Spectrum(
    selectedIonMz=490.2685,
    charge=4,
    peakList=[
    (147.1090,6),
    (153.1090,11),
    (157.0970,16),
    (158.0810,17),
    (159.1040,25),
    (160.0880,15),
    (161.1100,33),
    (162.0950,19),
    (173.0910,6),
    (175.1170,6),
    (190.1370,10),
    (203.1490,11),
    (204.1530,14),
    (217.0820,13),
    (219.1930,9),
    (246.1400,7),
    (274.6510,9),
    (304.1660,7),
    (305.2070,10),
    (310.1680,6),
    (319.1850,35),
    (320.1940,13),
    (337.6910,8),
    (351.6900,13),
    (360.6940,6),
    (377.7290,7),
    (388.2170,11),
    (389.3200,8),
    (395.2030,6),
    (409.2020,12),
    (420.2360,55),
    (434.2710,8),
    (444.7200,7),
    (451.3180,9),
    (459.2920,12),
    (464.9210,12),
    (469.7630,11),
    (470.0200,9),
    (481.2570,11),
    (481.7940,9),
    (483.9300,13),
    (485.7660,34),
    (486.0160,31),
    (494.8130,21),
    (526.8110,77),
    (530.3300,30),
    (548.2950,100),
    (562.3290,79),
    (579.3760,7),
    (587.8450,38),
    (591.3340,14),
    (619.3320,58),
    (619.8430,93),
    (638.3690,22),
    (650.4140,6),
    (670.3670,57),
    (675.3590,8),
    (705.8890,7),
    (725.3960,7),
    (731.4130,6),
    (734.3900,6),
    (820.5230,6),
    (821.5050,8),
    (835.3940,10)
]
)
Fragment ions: 173.0910 = internal-AT, 175.1170 = y1, 217.0820 = internal-TD, 377.7290 = y3++, 420.2360 = b1, 434.2710 = y4++, 485.7660 = prec-H2O++++, 486.0160 = prec-NH3++++, 494.8130 = y6-CH4SO++, 526.8110 = y6++, 530.3300 = y7-CH4SO++, 548.2950 = b3, 562.3290 = y7++, 587.8450 = y8-CH4SO++, 591.3340 = a4, 619.3320 = b4, 619.8430 = y8++, 638.3690 = y9-CH4SO++, 670.3670 = y9++, 705.8890 = y10++, 725.3960 = y11-H2O++, 734.3900 = y11++
Peptide candidates: {"[iTRAQ8plex]-DAGATDAANLM[Oxidation]K[iTRAQ8plex]R": "near certain, 99%"}
Modified residues: an iTRAQ 8-plex tag on the N-terminus, oxidation on M11 and an iTRAQ 8-plex tag on K12
Chemical formula: C67[13C]14H140N24[15N]2O27S
Calculated mass: 1957.0512 Da
Mass error: -3.2 ppm
Explained intensity: 61%
Bond coverage: 10 of 12
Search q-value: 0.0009
Protein's organism: Phaeodactylum tricornutum
Order not fixed by the main ion series: A8-N9, M11-K12

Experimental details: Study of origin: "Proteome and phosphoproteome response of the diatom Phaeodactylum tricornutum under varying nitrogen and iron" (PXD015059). The origin of the sample is Phaeodactylum tricornutum. Recorded for this sample: material: cells. Digestion of the proteins employed trypsin. The measurements were made on LTQ Orbitrap Velos.